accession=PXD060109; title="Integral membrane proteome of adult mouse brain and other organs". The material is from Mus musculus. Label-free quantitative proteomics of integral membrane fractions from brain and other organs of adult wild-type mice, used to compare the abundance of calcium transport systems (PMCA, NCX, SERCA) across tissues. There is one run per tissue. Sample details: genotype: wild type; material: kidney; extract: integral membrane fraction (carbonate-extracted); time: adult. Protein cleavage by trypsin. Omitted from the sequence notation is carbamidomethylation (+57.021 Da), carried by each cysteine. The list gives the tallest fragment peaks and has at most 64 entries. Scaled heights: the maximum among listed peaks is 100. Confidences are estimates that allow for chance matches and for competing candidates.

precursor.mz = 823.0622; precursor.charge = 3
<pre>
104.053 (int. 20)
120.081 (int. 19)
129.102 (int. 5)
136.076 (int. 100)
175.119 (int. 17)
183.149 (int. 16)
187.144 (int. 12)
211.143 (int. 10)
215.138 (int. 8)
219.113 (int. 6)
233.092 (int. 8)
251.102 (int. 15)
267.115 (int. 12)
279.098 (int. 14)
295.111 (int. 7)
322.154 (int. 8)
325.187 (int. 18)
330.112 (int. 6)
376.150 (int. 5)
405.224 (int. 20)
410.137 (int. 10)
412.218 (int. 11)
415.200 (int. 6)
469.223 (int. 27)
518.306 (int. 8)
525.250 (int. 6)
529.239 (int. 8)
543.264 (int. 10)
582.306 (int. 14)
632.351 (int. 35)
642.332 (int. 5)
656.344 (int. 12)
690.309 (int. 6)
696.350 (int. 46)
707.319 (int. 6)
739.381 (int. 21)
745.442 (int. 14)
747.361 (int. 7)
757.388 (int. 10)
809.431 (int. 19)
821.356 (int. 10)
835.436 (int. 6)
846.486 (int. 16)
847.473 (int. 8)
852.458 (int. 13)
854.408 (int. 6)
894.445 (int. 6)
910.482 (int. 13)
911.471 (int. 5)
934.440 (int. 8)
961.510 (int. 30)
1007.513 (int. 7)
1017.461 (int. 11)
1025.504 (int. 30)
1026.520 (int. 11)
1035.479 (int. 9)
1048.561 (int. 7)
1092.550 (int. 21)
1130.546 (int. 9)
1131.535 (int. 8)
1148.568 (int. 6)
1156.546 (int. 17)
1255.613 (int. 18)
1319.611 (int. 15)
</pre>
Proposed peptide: YDPINSMLTIYMDTLNIFM(+15.99)R
Reliability: 99%
Cleavages seen: 16 of 19; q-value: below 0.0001; Precursor neutral mass: 2466.165 Da
Peak identities:
<pre>
104.053 (int. 20) immonium M
120.081 (int. 19) immonium F
129.102 (int. 5) unassigned
136.076 (int. 100) immonium Y
175.119 (int. 17) y1
183.149 (int. 16) PI-CO internal
187.144 (int. 12) LT-CO internal
211.143 (int. 10) PI internal
215.138 (int. 8) LT internal
219.113 (int. 6) unassigned
233.092 (int. 8) unassigned
251.102 (int. 15) a2
267.115 (int. 12) YM-CO internal
279.098 (int. 14) b2
295.111 (int. 7) YM internal
322.154 (int. 8) y2
325.187 (int. 18) PIN internal
330.112 (int. 6) unassigned
376.150 (int. 5) b3
405.224 (int. 20) y6++
410.137 (int. 10) YMD internal
412.218 (int. 11) PINS internal
415.200 (int. 6) unassigned
469.223 (int. 27) y3
518.306 (int. 8) y4-CH4SO
525.250 (int. 6) unassigned
529.239 (int. 8) unassigned
543.264 (int. 10) unassigned
582.306 (int. 14) y4
632.351 (int. 35) y5-CH4SO
642.332 (int. 5) unassigned
656.344 (int. 12) PINSML internal
690.309 (int. 6) b6
696.350 (int. 46) y5
707.319 (int. 6) unassigned
739.381 (int. 21) unassigned
745.442 (int. 14) unassigned
747.361 (int. 7) unassigned
757.388 (int. 10) unassigned
809.431 (int. 19) y6
821.356 (int. 10) b7
835.436 (int. 6) unassigned
846.486 (int. 16) y7-CH4SO
847.473 (int. 8) unassigned
852.458 (int. 13) unassigned
854.408 (int. 6) unassigned
894.445 (int. 6) unassigned
910.482 (int. 13) y7
911.471 (int. 5) unassigned
934.440 (int. 8) b8
961.510 (int. 30) y8-CH4SO
1007.513 (int. 7) unassigned
1017.461 (int. 11) b9-H2O
1025.504 (int. 30) y8
1026.520 (int. 11) unassigned
1035.479 (int. 9) b9
1048.561 (int. 7) unassigned
1092.550 (int. 21) y9-CH4SO
1130.546 (int. 9) b10-H2O
1131.535 (int. 8) b10-NH3
1148.568 (int. 6) b10
1156.546 (int. 17) y9
1255.613 (int. 18) y10-CH4SO
1319.611 (int. 15) y10
</pre>